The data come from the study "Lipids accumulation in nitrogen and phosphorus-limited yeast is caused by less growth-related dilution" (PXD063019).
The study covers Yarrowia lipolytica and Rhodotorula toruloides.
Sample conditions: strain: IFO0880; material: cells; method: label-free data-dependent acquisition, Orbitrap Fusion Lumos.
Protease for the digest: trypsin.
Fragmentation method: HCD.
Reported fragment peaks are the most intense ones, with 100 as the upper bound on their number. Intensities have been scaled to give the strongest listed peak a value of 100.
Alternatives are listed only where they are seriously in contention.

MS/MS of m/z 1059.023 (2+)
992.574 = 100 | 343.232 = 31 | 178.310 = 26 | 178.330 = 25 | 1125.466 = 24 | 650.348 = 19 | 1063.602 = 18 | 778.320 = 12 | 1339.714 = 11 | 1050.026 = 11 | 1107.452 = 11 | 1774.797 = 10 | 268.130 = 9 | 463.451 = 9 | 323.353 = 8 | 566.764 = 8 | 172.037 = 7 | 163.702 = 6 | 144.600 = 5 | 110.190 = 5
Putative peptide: PSTFTEDFEAPPSPSAIPVK (prob. 60%); alternatively something else (prob. 40%)
Neutral mass: 2116.031 Da
Identified fragments:
- y10, 992.574
- y3, 343.232
- b10, 1125.466
- y11, 1063.602
- b7, 778.320
- y13, 1339.714
- b10-H2O, 1107.452
- b17, 1774.797
- b3-H2O, 268.130